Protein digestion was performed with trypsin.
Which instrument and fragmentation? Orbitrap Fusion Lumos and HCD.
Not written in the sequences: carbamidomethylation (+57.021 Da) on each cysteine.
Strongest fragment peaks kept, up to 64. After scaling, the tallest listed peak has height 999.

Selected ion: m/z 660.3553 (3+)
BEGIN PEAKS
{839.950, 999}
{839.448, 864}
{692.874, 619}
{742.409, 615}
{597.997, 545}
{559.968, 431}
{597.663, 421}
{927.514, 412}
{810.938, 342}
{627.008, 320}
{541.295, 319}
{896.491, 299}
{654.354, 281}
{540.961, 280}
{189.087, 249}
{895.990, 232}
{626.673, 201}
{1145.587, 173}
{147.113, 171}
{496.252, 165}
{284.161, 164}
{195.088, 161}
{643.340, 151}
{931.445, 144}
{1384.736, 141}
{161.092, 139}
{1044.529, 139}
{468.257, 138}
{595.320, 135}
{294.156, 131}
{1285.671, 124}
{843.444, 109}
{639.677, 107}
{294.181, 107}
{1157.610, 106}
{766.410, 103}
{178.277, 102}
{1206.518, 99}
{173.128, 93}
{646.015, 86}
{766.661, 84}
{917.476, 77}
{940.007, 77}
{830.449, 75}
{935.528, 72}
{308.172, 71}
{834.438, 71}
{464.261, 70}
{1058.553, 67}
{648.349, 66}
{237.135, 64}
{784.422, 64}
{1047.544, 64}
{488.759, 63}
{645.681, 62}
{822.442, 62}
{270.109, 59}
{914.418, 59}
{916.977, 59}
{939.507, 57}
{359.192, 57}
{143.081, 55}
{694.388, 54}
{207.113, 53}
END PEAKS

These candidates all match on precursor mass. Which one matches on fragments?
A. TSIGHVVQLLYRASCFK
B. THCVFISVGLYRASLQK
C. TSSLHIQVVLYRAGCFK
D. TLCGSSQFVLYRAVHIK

A = TSIGHVVQLLYRASCFK.

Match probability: 99%
Peak identities: y1 = 147.113, a2 = 161.092, b2 = 189.087, int(GH) = 195.088, int(HV) = 237.135, b3-H2O = 284.161, int(GHV) = 294.156, y2 = 294.181, int(IGH) = 308.172, b4 = 359.192, int(HVVQ) = 464.261, a5 = 468.257, b5 = 496.252, y14(3+) = 559.968, b6 = 595.320, y15(3+) = 597.663, y15(3+) M+1 = 597.997, y16(3+) = 626.673, y16(3+) M+1 = 627.008, y10(2+) = 643.340, precursor-H2O(3+) = 654.354, y11(2+) = 692.874, b7 = 694.388, y12(2+) = 742.409, y13(2+) = 810.938, b8 = 822.442, y14-H2O(2+) = 830.449, b15-H2O(2+) = 834.438, y14(2+) = 839.448, y14(2+) M+1 = 839.950, b15(2+) = 843.444, y15(2+) = 895.990, y15(2+) M+1 = 896.491, y7-NH3 = 914.418, b16(2+) = 916.977, b16(2+) M+1 = 917.476, y7 = 931.445, b9 = 935.528, y16(2+) = 939.507, y16(2+) M+1 = 940.007, y8 = 1044.529, y9 = 1157.610, y10 = 1285.671, y11 = 1384.736